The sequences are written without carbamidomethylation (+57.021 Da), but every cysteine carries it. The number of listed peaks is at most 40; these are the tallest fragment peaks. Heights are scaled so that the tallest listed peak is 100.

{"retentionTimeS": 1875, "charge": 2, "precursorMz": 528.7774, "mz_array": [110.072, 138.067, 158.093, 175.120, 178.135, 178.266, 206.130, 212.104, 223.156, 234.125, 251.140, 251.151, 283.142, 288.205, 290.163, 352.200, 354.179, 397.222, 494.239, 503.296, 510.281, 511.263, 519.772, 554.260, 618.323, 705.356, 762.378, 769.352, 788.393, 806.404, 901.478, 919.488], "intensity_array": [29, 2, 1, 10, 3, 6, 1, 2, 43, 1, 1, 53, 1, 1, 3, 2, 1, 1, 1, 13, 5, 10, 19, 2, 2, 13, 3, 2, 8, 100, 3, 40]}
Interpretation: HLTSDSQLR
Conf.: 0.99
PTMs: none; Formula: C43H73N15O16; Monoisotopic mass: 1055.5360 Da; Backbone bonds with an ion: 7 of 8; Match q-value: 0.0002; Protein's organism: Rhizobium etli; Order not shown by the fragments: S6-Q7
Fragment ions: 110.07 -> Imm-H, 158.09 -> y(1)-NH3, 175.12 -> y(1), 223.16 -> a(2), 251.15 -> b(2), 288.21 -> y(2), 352.20 -> b(3), 503.30 -> y(4), 519.77 -> precursor-H2O(2+), 554.26 -> b(5), 618.32 -> y(5), 705.36 -> y(6), 769.35 -> b(7), 788.39 -> y(7)-H2O, 806.40 -> y(7), 901.48 -> y(8)-H2O, 919.49 -> y(8)

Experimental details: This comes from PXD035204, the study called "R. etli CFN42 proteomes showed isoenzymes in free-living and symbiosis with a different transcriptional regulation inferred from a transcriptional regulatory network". The sample derives from Rhizobium etli CFN 42. The sample: strain: CFN42; material: bacteroids from root nodules; setting: symbiosis with Phaseolus vulgaris; time: 18 days post-inoculation. The sample was digested using trypsin. The instrument in this experiment was LTQ; ions were fragmented by HCD.